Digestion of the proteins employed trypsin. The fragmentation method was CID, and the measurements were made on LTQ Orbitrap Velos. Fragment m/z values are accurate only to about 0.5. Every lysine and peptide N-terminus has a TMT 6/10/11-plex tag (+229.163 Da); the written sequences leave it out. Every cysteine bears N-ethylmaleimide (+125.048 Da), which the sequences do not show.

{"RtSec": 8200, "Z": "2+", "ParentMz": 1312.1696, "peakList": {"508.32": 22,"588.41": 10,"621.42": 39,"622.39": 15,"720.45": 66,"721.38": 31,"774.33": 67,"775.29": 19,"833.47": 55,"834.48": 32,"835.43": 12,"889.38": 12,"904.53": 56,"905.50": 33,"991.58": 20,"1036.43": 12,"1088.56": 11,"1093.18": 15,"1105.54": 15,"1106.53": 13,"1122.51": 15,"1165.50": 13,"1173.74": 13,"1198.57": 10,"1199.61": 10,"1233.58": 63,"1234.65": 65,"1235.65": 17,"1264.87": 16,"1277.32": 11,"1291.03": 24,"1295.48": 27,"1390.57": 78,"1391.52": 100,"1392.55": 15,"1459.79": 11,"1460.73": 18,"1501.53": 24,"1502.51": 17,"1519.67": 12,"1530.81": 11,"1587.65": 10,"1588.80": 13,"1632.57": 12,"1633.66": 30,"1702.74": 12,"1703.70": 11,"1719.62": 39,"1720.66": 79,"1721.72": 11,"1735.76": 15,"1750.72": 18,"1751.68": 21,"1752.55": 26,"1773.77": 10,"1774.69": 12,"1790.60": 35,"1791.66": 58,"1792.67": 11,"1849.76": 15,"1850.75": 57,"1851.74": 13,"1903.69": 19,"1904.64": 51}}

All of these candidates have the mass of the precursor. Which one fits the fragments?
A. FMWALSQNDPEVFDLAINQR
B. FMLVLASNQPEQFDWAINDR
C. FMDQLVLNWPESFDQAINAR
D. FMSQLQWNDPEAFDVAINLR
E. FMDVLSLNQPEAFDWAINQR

B. b and y ions matched to peaks: 3 for A, 20 for B, 2 for C, 3 for D and 5 for E.

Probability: 0.99
Assignments: 588.41 y5+, 774.33 y6+ +W, 889.38 y7+ +D, 1036.43 y8+ +F, 1390.57 y11+ +PEQ, 1632.57 y13+ +NQ, 1719.62 y14+ +S, 1790.60 y15+ +A, 1903.69 y16+ +L, 508.32 b2+ +FM, 621.42 b3+ +L, 720.45 b4+ +V, 833.47 b5+ +L, 904.53 b6+ +A, 991.58 b7+ +S, 1105.54 b8+ +N, 1233.58 b9+ +Q, 1459.79 b11+ +PE, 1587.65 b12+ +Q, 1849.76 b14+ +FD, 1501.53 y12-NH3+, 1702.74 y14-NH3+, 1773.77 y15-NH3+, 1088.56 b8-NH3+, 622.39 b3+ iso1, 721.38 b4+ iso1, 775.29 y6+ iso1, 834.48 b5+ iso1, 905.50 b6+ iso1, 1106.53 b8+ iso1, 1502.51 y12-NH3+ iso1, 1703.70 y14-NH3+ iso1, 1774.69 y15-NH3+ iso1